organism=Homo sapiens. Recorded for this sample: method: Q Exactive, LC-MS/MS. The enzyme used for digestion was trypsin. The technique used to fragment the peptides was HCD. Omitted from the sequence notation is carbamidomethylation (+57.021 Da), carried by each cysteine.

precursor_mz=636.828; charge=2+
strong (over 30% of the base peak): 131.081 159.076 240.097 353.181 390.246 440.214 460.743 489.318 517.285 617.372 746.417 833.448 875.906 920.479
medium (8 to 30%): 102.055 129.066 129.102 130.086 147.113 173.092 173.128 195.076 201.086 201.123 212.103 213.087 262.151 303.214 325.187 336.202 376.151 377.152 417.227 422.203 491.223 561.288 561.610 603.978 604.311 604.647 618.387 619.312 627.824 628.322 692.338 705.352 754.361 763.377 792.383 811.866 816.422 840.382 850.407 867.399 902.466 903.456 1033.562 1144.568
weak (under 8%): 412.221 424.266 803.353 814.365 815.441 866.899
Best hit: (pyro)-QQLSSEQVSRK
ID confidence: firm
Modified residues: cyclisation to pyroglutamate on the N-terminus; Calculated monoisotopic mass: 1271.6470 Da; Share of listed intensity explained: 63%; Species: Homo sapiens; Observed mass: 1271.641 Da; Order taken from the database: Q1-Q2
Annotated peaks: 102.055 [E immonium], 129.102 [y_1-H2O], 130.086 [y_1-NH3], 147.113 [y_1], 173.128 [int(LS-CO)], 201.123 [int(LS)], 212.103 [a_2], 240.097 [b_2], 303.214 [y_2], 325.187 [a_3], 353.181 [b_3], 390.246 [y_3], 412.221 [a_4], 417.227 [y_7++], 422.203 [b_4-H2O], 440.214 [b_4], 460.743 [y_8++], 489.318 [y_4], 517.285 [y_9++], 617.372 [y_5], 627.824 [parent-H2O++], 628.322 [parent-NH3++], 746.417 [y_6], 815.441 [y_7-H2O], 816.422 [y_7-NH3], 833.448 [y_7], 902.466 [y_8-H2O], 903.456 [y_8-NH3], 920.479 [y_8], 1033.562 [y_9]